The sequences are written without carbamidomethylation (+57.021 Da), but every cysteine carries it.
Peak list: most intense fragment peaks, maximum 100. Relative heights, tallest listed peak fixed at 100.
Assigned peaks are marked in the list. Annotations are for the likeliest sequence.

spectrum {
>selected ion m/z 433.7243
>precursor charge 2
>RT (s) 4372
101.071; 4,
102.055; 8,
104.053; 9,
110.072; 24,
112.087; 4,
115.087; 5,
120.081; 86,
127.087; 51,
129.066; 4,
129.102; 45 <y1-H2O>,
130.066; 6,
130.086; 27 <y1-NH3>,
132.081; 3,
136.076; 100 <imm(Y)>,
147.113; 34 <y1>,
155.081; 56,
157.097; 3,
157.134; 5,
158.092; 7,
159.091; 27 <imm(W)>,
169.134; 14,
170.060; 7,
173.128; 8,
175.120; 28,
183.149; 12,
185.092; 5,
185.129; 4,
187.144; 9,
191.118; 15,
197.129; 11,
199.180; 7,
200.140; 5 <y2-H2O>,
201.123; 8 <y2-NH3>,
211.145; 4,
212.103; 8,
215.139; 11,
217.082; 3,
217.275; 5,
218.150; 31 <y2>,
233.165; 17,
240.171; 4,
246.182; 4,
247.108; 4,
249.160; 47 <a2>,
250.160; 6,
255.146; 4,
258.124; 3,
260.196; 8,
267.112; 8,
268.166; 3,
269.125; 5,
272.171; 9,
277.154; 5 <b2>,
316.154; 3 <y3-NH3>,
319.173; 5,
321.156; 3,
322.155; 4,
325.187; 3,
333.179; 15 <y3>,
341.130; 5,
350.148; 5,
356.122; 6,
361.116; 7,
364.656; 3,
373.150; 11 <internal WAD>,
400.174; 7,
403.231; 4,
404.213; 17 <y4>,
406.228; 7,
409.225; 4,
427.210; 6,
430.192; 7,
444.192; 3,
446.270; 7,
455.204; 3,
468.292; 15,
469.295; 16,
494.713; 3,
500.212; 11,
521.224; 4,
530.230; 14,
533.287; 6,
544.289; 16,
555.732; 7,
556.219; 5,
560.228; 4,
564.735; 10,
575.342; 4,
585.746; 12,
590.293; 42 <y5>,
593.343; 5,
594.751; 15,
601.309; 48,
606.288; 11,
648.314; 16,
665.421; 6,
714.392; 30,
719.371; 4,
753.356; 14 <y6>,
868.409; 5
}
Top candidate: LYWADAK (confidence 99%)
PTMs: none | Elemental formula: C42H59N9O11 | Calculated mass: 865.4334 Da | Explained intensity: 34%

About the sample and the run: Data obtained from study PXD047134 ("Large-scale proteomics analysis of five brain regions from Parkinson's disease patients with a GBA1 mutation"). The sample is from Homo sapiens. The peptides result from digestion with trypsin. Measured on Q Exactive HF (HCD).